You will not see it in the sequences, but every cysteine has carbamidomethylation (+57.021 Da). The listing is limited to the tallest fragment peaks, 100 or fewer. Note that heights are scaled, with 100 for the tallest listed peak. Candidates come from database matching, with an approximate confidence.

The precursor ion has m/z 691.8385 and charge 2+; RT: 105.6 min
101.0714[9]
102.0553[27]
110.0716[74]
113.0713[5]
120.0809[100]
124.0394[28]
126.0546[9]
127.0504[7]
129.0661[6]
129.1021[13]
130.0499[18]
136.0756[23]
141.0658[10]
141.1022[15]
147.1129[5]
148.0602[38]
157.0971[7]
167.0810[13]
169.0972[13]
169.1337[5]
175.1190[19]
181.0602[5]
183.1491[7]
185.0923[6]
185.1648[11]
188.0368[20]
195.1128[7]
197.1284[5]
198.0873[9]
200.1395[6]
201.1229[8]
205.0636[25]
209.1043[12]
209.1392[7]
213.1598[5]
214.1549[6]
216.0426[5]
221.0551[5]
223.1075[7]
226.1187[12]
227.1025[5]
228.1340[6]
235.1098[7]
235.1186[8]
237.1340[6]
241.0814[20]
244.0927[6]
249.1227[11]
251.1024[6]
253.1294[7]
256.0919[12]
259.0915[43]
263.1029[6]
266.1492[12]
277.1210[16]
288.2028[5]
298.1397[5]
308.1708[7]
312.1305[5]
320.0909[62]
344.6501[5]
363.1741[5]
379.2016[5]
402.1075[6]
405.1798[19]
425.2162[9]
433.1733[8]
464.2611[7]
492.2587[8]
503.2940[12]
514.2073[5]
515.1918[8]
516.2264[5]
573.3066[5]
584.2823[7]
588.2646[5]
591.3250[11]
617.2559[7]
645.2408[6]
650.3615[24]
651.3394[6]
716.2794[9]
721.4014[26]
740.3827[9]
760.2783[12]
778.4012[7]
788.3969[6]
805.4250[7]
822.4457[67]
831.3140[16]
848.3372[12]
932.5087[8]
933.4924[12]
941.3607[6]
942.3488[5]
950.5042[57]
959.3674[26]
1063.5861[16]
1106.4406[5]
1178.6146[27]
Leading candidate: GM[Oxidation]DLQTAFNTLR
Estimated probability: 0.99
Formula: C58H95N17O20S
Calculated mass: 1381.6660 Da
Error: -2.6 ppm
Share of listed intensity explained: 37%
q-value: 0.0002
Measured neutral mass: 1381.662 Da
Order taken from the database: G1-M2, N9-T10
What each peak is: 120.08 (imm(F)), 822.45 (y7), 320.09 (b3), 950.50 (y8), 1178.61 (y10), 721.40 (y6), 205.06 (b2), 650.36 (y5), 175.12 (y1), 405.18 (a4), 1063.59 (y9), 256.09 (b3-CH4SO), 503.29 (y4), 141.07 (b2-CH4SO), 101.07 (imm(Q)), 433.17 (b4), 805.43 (y7-NH3), 288.20 (y2)

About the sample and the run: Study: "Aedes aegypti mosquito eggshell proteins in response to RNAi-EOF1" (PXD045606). The sample comes from Aedes aegypti aegypti. Sample conditions: material: eggshell from mature ovarian follicles; extract: 6 M guanidine hydrochloride extraction, gel band; time: 4 days after blood meal. Peptides were produced with trypsin as the protease. The measurements were made on Q Exactive Plus.